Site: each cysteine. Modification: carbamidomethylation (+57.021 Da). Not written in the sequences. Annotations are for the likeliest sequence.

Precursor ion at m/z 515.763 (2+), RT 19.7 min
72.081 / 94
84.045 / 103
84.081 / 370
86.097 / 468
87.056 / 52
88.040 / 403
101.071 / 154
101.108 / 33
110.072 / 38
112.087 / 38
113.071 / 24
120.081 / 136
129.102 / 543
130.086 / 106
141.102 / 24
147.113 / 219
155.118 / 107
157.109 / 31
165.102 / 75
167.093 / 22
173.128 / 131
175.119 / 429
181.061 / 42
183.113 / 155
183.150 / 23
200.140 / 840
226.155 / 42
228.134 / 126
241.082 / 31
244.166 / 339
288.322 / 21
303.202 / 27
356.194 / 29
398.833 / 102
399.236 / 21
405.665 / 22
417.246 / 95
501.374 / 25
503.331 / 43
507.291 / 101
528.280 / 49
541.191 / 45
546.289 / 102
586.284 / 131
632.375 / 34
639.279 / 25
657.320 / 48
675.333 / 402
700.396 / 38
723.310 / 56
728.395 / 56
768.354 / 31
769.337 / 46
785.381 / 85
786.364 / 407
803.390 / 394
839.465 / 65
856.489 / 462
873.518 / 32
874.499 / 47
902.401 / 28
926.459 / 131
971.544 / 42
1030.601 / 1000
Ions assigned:
* 147.113 = y1+ +K
* 303.202 = y3+ +GV
* 417.246 = y4+ +N
* 546.289 = y5+ +E
* 675.333 = y6+ +E
* 803.390 = y7+ +Q
* 228.134 = b2+ +NL
* 356.194 = b3+ +Q
* 129.102 = y1-H2O+
* 130.086 = y1-NH3+
* 528.280 = y5-H2O+
* 657.320 = y6-H2O+
* 785.381 = y7-H2O+
* 786.364 = y7-NH3+
* 87.056 = a1+
* 200.140 = a2+
* 72.081 = immonium V
* 84.045 = immonium E-H2O
* 84.081 = immonium K-NH3
* 86.097 = immonium L/I
* 101.071 = immonium Q
* 101.108 = immonium K
Ranking: {"NLQEENGVK": "confident"}
Modified residues: none | Theoretical neutral mass: 1029.5091 Da | Intensity explained: 50% | Cleavages seen: 6 of 8 | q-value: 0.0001 | Order not shown by the fragments: N1-L2, G7-V8
Further peaks fit a co-eluting peptide: RLEESLKR (2+, m/z 515.81): y1+ 175.119, b3+ 399.236, y4+ 503.331, y5+ 632.375, b6+ 728.395, b7+ 856.489, y7+ 874.499

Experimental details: Source organism: Schistosoma mansoni. Proteins were subjected to digestion with trypsin.